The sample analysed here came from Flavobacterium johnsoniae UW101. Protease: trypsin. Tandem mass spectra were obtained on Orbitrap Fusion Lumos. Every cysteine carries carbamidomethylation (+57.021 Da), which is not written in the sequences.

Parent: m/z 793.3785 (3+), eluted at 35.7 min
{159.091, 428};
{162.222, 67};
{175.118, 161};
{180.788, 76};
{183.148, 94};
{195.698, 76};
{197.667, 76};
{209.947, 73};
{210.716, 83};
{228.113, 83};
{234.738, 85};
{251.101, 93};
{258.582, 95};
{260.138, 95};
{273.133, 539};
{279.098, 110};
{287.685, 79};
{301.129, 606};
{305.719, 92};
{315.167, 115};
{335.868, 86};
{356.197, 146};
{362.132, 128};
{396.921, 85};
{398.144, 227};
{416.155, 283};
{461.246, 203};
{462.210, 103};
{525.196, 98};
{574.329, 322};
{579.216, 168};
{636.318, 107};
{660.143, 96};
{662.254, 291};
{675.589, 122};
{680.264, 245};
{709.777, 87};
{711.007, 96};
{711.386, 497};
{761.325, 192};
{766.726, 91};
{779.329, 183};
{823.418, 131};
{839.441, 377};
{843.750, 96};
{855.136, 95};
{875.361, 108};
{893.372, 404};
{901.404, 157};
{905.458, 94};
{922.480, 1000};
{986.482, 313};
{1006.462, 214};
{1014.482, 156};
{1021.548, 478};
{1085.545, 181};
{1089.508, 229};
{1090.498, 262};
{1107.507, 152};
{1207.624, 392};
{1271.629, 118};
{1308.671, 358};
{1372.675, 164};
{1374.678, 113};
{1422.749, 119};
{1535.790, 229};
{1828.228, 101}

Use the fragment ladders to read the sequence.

The precursor ion at m/z 793.3785 carries charge 3+, so its neutral mass is 2377.114 Da.

Reading the y ions from the C-terminus, with water plus a proton (19.018) as the start:
y1 175.118: +156.100 = R
y ion 461.246: +286.128 = residues not identified by this step
y ion 574.329: +113.083 = L/I
y ion 711.386: +137.057 = H
y ion 839.441: +128.055 = Q
y ion 986.482: +147.041 = M(+15.99)
y ion 1085.545: +99.063 = V
y ion 1271.629: +186.084 = W
y ion 1372.675: +101.046 = T
Subtract the last y ion from the whole peptide (MH+): 1005.45 = residues not identified by this step

b ladder as read from the N-terminus, with a proton (1.007) as the base:
b2 301.129: +300.122 = tentatively H + Y, or N + W, order unknown
b3 416.155: +115.026 = D
b4 579.216: +163.061 = Y
b5 680.264: +101.048 = T
b6 779.329: +99.065 = V
b7 893.372: +114.043 = N
b8 1006.462: +113.090 = L/I
b9 1107.507: +101.045 = T

These singly charged ions give only part of the sequence: {300.122}DYTVNLTWVM[Oxidation]QHL{286.128}R. Mass does not tell L from I, so L stands for either.

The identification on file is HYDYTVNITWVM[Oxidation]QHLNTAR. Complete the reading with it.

300.122: HY, 300.122 by calculation
286.128: NTA, 286.128 by calculation
Whole peptide: calculated 2377.127 Da, measured 2377.114.

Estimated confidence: 99%
Matched peaks:
ion	m/z
immonium W	159.091
y1	175.118
int(YD-CO)	251.101
a2	273.133
int(YD)	279.098
b2	301.129
int(TVN)	315.167
y6^2	356.197
b3-H2O	398.144
b3	416.155
y4	461.246
y5	574.329
b4	579.216
y10^2	636.318
b5-H2O	662.254
b5	680.264
y6	711.386
b6-H2O	761.325
b6	779.329
y7	839.441
b7-H2O	875.361
b7	893.372
y8-CH4SO	922.480
y8	986.482
b8	1006.462
y9-CH4SO	1021.548
y9	1085.545
b9	1107.507
y10-CH4SO	1207.624
y10	1271.629
y11-CH4SO	1308.671
y11	1372.675